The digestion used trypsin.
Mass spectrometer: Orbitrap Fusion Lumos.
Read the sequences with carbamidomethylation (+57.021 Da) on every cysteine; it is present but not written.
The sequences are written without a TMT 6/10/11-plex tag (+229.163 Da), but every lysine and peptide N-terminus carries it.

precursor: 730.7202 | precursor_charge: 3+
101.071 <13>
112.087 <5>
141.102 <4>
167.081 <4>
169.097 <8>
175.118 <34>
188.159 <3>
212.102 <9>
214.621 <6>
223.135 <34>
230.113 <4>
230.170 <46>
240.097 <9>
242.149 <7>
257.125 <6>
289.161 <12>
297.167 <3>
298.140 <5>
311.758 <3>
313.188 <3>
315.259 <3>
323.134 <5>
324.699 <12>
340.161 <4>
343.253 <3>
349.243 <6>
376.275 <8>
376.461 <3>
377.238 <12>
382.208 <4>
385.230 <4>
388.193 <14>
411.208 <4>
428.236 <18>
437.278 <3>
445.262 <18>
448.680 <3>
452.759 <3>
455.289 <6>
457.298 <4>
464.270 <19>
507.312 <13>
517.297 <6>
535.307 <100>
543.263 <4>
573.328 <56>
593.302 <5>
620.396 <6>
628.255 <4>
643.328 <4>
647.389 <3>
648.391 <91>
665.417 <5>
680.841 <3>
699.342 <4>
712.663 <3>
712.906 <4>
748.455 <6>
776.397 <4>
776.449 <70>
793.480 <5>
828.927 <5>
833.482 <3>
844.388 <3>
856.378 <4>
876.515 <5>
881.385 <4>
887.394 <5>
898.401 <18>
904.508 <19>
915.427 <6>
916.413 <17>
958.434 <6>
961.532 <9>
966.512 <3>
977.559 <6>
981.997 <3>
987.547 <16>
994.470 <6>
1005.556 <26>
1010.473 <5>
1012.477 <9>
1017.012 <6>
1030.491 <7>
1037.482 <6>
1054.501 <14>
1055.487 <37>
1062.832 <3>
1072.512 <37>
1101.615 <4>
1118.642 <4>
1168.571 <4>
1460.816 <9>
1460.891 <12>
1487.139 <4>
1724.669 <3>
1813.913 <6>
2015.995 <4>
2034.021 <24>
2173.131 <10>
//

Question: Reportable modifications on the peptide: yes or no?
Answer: Modifications to report: none.

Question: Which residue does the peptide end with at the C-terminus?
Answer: Arginine (R).

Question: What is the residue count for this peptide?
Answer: A total of 17 residues.

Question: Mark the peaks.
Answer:
175.12	y1+ +R
445.26	y3+ +NR
223.14	y3++
388.19	y6++ +NTD
1072.51	y9+ +PAE
593.30	y10++ +L
1813.91	y16+
377.24	b1+ +F
464.27	b2+ +S
535.31	b3+ +A
648.39	b4+ +L
776.45	b5+ +Q
904.51	b6+ +Q
1005.56	b7+ +T
1118.64	b8+ +L
428.24	y3-NH3+
214.62	y3-NH3++
543.26	y4-NH3+
643.33	y5-H2O+
887.39	y7-NH3+
958.43	y8-NH3+
1054.50	y9-H2O+
1055.49	y9-NH3+
1168.57	y10-NH3+
699.34	y12-NH3++
517.30	b3-H2O+
987.55	b7-H2O+
1101.62	b8-NH3+
349.24	a1+
507.31	a3+
620.40	a4+
748.46	a5+
876.52	a6+
977.56	a7+
141.10	internal PA-CO
169.10	internal PA
212.10	internal QT-H2O
230.11	internal QT
242.15	internal LQ
257.13	internal QQ
298.14	internal PAE
313.19	internal ALQ
628.26	internal PAENTD
101.07	Imm-Q
112.09	Imm-R-NH3
230.17	whole tag

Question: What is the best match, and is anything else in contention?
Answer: FSALQQTLPAENTDNRR (near certain)

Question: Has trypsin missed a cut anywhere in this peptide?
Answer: Cleavage was missed after R16, for a total of 1.